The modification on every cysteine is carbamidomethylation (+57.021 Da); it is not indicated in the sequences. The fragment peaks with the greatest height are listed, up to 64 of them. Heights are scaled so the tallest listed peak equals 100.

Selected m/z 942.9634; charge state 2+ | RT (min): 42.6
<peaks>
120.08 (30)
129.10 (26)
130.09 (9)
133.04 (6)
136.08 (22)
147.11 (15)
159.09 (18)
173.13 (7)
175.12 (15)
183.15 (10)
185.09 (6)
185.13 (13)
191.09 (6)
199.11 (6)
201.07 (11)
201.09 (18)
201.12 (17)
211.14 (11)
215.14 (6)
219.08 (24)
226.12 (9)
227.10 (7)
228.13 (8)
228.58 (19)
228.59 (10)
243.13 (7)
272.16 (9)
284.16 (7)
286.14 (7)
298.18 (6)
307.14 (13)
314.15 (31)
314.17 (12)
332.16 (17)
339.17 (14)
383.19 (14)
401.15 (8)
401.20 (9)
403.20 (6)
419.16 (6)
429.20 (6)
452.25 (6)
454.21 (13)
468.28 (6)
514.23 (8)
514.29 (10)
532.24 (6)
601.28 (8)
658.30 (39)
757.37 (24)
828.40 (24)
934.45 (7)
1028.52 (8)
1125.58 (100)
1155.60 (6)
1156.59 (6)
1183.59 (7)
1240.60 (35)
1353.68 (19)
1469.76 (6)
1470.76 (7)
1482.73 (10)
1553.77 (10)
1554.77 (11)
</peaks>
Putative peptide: MSIAELDPSIAVGFFCK
Conf.: confident, 99%
Runners-up: n/a
Modified residues: only the fixed ones
Theoretical neutral mass: 1883.9161 Da
Precursor mass error: -2.1 ppm
Intensity explained: 74%
Bonds covered: 14 of 16
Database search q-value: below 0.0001
Protein match: Cysteine protease ATG4B (ATG4B, Q9Y4P1)
Location: 308-324
Species: Homo sapiens
Stretches of unproven order: M1-S2, S9-I10
Fragment annotation:
mz,ion
120.08,F immonium
129.10,y(1)-H2O
130.09,y(1)-NH3
133.04,C(cam) immonium
147.11,y(1)
173.13,SI-CO internal
185.09,PS internal
185.13,IA internal
191.09,a(2)
201.07,b(2)-H2O
201.09,AE internal
201.12,SI internal
215.14,EL-CO internal
219.08,b(2)
228.13,AVG internal
243.13,EL internal
272.16,SIA internal
298.18,PSI internal
307.14,y(2)
314.15,b(3)-H2O
314.17,IAE internal
332.16,b(3)
401.20,SIAE internal
403.20,b(4)
429.20,AELD internal
454.21,y(3)
468.28,PSIAV internal
514.23,b(5)-H2O
532.24,b(5)
601.28,y(4)
658.30,y(5)
757.37,y(6)
828.40,y(7)
934.45,precursor-NH3++
1028.52,y(9)
1125.58,y(10)
1240.60,y(11)
1353.68,y(12)
1482.73,y(13)
1553.77,y(14)
1554.77,y(14) M+1

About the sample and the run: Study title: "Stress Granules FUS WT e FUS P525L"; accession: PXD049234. Biological source: Homo sapiens. The sample: material: stress granule immunoprecipitate; genotype: FUS wild type; treatment: anti-GFP pull-down (GFP-G3BP1); stress: sodium arsenite 0.5 mM. The protease here was trypsin. The mass spectrometer used was Orbitrap Exploris 480, with HCD as the fragmentation method.